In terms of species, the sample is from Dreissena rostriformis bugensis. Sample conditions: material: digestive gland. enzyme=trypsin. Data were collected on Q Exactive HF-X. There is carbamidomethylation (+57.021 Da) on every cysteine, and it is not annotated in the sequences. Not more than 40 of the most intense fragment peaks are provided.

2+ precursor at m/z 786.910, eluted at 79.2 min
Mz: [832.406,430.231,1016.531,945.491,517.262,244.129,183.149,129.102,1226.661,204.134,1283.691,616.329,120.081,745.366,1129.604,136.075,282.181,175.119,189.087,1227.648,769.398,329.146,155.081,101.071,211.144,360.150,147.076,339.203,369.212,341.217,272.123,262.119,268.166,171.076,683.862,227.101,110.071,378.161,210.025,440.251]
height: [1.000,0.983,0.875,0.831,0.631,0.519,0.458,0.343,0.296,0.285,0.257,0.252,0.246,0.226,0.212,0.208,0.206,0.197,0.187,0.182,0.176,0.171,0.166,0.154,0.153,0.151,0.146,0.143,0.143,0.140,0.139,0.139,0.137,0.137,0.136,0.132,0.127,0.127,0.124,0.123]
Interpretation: TSTGPIAISEVSPEGK
Conf.: firm
Also possible: -
Elemental formula: C67H113N17O26 | Calculated monoisotopic mass: 1571.8043 Da | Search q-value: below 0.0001 | Protein match: Intermediate filament protein (DPMN_150080, A0A9D4FH12) | Protein positions: 512-527 | Neutral mass: 1571.805 Da
Marked peaks: 129.102 = y1-H2O, 155.081 = int GP, 171.076 = b2-H2O, 183.149 = int PI-CO, 189.087 = b2, 204.134 = y2, 211.144 = int PI, 227.101 = int PE, 268.166 = int GPI, 272.123 = b3-H2O, 282.181 = int PIA, 329.146 = b4-H2O, 339.203 = int GPIA, 369.212 = int TGPI, 430.231 = y4, 517.262 = y5, 616.329 = y6, 683.862 = y14-H2O++, 745.366 = y7, 832.406 = y8, 945.491 = y9, 1016.531 = y10, 1129.604 = y11, 1226.661 = y12, 1283.691 = y13